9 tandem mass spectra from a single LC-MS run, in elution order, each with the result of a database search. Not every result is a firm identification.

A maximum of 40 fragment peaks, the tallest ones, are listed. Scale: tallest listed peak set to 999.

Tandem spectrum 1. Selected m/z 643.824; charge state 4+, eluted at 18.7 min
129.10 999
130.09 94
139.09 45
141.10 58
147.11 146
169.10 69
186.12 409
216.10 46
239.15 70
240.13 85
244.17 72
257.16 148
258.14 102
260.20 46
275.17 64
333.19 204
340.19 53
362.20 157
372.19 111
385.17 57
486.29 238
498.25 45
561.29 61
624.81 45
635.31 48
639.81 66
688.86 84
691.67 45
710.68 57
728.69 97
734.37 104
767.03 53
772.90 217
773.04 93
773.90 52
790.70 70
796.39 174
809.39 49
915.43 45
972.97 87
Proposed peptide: GKADAGKDGNNPAKN[Deamidated]RDASTLQSQK (60%); or GKADAGKDGNNPAKNRDASTLQ[Deamidated]SQK (40%)
Protein: High mobility group nucleosome-binding domain-containing protein 4 (HMGN4, O00479); Organism: Homo sapiens
Peaks accounted for (best match):
y1 +K	147.11
y2 +Q	275.17
y3 +S	362.20
y11++	624.81
y12++ +K	688.86
y14++ +PA	772.90
y18++	972.97
y20+++ +GK	710.68
y21+++ +A	734.37
y23+++ +AD	796.39
b2 +GK	186.12
b3 +A	257.16
b4 +D	372.19
b24+++	809.39
y1-H2O	129.10
y1-NH3	130.09
y2-NH3	258.14
b2-NH3	169.10
b3-H2O	239.15
b3-NH3	240.13
int. QS	216.10

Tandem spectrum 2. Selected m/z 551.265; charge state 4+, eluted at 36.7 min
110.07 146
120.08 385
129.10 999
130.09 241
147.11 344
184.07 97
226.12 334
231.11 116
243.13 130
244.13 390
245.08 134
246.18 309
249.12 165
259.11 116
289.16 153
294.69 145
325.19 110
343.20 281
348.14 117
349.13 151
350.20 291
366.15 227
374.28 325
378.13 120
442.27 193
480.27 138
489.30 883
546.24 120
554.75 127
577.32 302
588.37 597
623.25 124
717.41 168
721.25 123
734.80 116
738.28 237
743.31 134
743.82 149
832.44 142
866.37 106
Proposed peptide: NNHQEDKIEFDN[Deamidated]EVDKVK (99%)
Bonds covered: 12 of 17; Protein: Receptor-type tyrosine-protein phosphatase C (PTPRC, P08575); Organism: Homo sapiens
Peaks accounted for:
y1 +K	147.11
y2 +V	246.18
y3 +K	374.28
y4 +D	489.30
y5 +V	588.37
y5++	294.69
y6 +E	717.41
y7 +N[Deamidated]	832.44
b3 +NNH	366.15
b5 +QE	623.25
b6 +D	738.28
b7 +K	866.37
b9++ +IE	554.75
b12++ +FDN[Deamidated]	743.31
y1-H2O	129.10
y1-NH3	130.09
y6-H2O++	350.20
b3-H2O	348.14
b3-NH3	349.13
b6-NH3	721.25
b9-NH3++	546.24
b12-NH3++	734.80
int. IE	243.13
int. DK	244.13
int. ED	245.08
int. VDK	343.20
int. FDN[Deamidated]	378.13
int. VDKV	442.27
Imm-H	110.07
Imm-F	120.08
b12++ isotope	743.82

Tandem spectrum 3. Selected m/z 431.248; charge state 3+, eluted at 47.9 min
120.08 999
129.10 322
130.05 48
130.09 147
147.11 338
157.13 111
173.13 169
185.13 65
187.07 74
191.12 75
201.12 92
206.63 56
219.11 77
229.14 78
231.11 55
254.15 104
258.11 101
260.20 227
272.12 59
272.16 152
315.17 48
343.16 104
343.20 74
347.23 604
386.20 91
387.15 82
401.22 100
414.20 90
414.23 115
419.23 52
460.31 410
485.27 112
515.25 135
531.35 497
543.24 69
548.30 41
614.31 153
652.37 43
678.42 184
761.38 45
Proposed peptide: VKDAAEFAISIK (99%)
Bonds covered: 9 of 11; Protein: Proto-oncogene vav (VAV1, P15498); Organism: Homo sapiens
Peaks accounted for:
y1 +K	147.11
y2 +I	260.20
y3 +S	347.23
y4 +I	460.31
y5 +A	531.35
y6 +F	678.42
b3 +VKD	343.20
b4 +A	414.23
b5 +A	485.27
b6 +E	614.31
b7 +F	761.38
y1-H2O	129.10
y1-NH3	130.09
int. AI-CO	157.13
int. IS-CO	173.13
int. AI	185.13
int. DA	187.07
int. FA-CO	191.12
int. IS	201.12
int. FA	219.11
int. AIS-H2O	254.15
int. DAA	258.11
int. AAE	272.12
int. AIS	272.16
int. KDA	315.17
int. KDAA	386.20
int. DAAE	387.15
int. FAIS	419.23
Imm-F	120.08

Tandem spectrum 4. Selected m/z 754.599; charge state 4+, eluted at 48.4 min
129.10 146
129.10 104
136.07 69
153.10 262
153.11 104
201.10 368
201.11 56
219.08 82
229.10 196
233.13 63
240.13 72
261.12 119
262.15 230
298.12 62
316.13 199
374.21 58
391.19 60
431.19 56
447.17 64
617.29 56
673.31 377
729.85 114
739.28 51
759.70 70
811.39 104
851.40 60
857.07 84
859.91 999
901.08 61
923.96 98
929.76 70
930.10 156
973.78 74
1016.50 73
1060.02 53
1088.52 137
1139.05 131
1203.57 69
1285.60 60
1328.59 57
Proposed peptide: PMSMYETGSGQKPYLPMGEASRPEESR (99%)
Bonds covered: 16 of 26; Protein: ARF GTPase-activating protein GIT2 (GIT2, Q14161); Organism: Homo sapiens
Peaks accounted for:
y2 +SR	262.15
y3 +E	391.19
y5 +PE	617.29
y12++	673.31
y13++ +L	729.85
y14++ +Y	811.39
y15++ +P	859.91
y16++ +K	923.96
y18++ +GQ	1016.50
y19++ +S	1060.02
y20++ +G	1088.52
y21++ +T	1139.05
y21+++	759.70
y22++ +E	1203.57
y23+++ +Y	857.07
y25+++ +SM	929.76
b2 +PM	229.10
b3 +S	316.13
b4 +M	447.17
b6 +YE	739.28
y12-NH3	1328.59
y15-NH3++	851.40
b3-H2O	298.12
a2	201.10
int. MS	219.08
int. PY-CO	233.13
int. PY	261.12
int. PYL	374.21
Imm-Y	136.07
y25+++ isotope	930.10

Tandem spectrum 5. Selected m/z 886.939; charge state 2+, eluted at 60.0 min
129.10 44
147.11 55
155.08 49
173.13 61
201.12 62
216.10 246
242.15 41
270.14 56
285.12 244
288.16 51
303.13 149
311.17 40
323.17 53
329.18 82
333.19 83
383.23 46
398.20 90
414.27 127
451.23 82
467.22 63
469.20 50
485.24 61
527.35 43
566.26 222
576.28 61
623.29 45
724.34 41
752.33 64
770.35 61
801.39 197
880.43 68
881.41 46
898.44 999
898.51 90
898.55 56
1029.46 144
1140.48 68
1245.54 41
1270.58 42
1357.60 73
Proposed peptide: SQSLSLQMPPQQDWK (99%)
Bonds covered: 7 of 14; Protein: AMP deaminase 3 (AMPD3, Q01432); Organism: Homo sapiens
Peaks accounted for:
y1 +K	147.11
y2 +W	333.19
y4 +QD	576.28
y6 +PQ	801.39
y7 +P	898.44
b2 +SQ	216.10
b3 +S	303.13
y1-H2O	129.10
y7-H2O	880.43
y7-NH3	881.41
b3-H2O	285.12
b4-H2O	398.20
b5-H2O	485.24
int. SL-CO	173.13
int. SL	201.12
int. LQ	242.15
int. SLS-H2O	270.14
int. SLS	288.16
int. QSL-H2O	311.17
int. PPQ	323.17
int. QSL	329.18
int. PPQQ	451.23
int. PQQD	469.20
int. PPQQD	566.26
int. PPQQDW	752.33

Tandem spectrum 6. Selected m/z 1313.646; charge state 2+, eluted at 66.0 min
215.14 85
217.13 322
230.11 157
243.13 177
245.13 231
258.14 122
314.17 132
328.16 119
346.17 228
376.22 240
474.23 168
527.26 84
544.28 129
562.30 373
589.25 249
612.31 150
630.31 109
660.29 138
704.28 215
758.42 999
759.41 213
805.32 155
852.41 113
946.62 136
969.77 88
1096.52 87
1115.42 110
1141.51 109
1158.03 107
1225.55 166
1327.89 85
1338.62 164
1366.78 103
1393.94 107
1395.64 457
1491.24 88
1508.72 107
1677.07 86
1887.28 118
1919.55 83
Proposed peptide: LEAPFTQDDTLGLENSHPVWTQK (60%)
Peaks accounted for:
y3 +TQK	376.22
y4 +W	562.30
y6 +PV	758.42
b2 +LE	243.13
b3 +A	314.17
y2-NH3	258.14
y4-H2O	544.28
a2	215.14
int. PFT-H2O	328.16
int. PFT	346.17
int. PFTQ	474.23

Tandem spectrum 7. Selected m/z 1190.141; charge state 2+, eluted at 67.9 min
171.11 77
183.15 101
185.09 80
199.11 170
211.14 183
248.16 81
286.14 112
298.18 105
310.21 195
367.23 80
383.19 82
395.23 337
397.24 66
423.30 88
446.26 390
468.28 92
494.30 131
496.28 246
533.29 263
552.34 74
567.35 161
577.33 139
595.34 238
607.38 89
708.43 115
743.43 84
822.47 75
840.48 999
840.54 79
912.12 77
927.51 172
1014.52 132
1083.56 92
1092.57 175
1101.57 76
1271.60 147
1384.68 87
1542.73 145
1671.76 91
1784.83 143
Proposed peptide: TPSPLVLEGTIEQSSPPLSPTTK (99%)
Bonds covered: 12 of 22; Protein: Lymphocyte-specific protein 1 (LSP1, P33241); Organism: Homo sapiens
Peaks accounted for:
y2 +TK	248.16
y4 +PT	446.26
y5 +S	533.29
y7 +PL	743.43
y8 +P	840.48
y9 +S	927.51
b2 +TP	199.11
b3 +S	286.14
b4 +P	383.19
b5 +L	496.28
b6 +V	595.34
b7 +L	708.43
y8-H2O	822.47
b6-H2O	577.33
a2	171.11
a5	468.28
a6	567.35
int. PL-CO	183.15
int. PS	185.09
int. PL	211.14
int. SPL	298.18
int. PLV	310.21
int. PSPL	395.23
int. SPLV	397.24
int. PLVL	423.30
int. PSPLV	494.30
int. PLVLE	552.34
int. PSPLVL	607.38

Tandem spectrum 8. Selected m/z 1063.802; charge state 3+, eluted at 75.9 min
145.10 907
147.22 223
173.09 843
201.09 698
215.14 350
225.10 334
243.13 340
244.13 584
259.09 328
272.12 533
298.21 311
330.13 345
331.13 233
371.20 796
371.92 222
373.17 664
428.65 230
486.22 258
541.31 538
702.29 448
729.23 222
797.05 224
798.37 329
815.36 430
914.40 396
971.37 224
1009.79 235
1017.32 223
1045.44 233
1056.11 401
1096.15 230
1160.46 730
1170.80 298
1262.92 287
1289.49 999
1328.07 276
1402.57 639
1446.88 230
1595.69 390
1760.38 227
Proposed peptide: TAAEAEEILENTN[Deamidated]GDDLIEDDEMEGISHK (70%); or TAAEAEEILEN[Deamidated]TNGDDLIEDDEMEGISHK (15%)
Protein: HEAT repeat-containing protein 3 (HEATR3, Q7Z4Q2); Organism: Homo sapiens
Peaks accounted for (best match):
y3 +SHK	371.20
y5 +GI	541.31
b2 +TA	173.09
b3 +A	244.13
b4 +E	373.17
b7 +AEE	702.29
a2	145.10
int. AAE	272.12
int. EAE	330.13
int. NTN[Deamidated]	331.13

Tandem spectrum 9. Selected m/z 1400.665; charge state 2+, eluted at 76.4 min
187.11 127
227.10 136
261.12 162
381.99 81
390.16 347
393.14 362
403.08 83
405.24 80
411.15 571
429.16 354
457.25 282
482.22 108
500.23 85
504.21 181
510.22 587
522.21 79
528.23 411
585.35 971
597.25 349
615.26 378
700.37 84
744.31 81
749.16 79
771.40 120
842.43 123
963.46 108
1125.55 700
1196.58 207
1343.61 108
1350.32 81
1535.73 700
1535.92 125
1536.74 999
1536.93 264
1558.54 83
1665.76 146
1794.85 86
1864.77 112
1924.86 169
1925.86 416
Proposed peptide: [Gln->pyro-Glu]-QESTVSFNPYEPELAPWAADKGPQR (90%)
Bonds covered: 8 of 24; Protein: Tyrosine-protein kinase SYK (SYK, P43405); Organism: Homo sapiens
Peaks accounted for:
y4	457.25
y5 +K	585.35
y6 +D	700.37
y7 +A	771.40
y8 +A	842.43
b4	429.16
b5 +V	528.23
b6 +S	615.26
b4-H2O	411.15
b5-H2O	510.22
b6-H2O	597.25
b7-H2O	744.31
a5	500.23
int. VS	187.11
int. EP	227.10
int. PY	261.12
int. PYE	390.16
int. NPYE	504.21

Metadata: The sample under study is from Homo sapiens. Experimental condition: clinical group: histologically normal; time: adult; material: CD8+ T cells; extract: basic reversed-phase peptide fractionation; method: basic reversed-phase fractionation, LTQ Orbitrap Elite; fraction: 14. Digest: trypsin. The spectra were recorded with HCD fragmentation.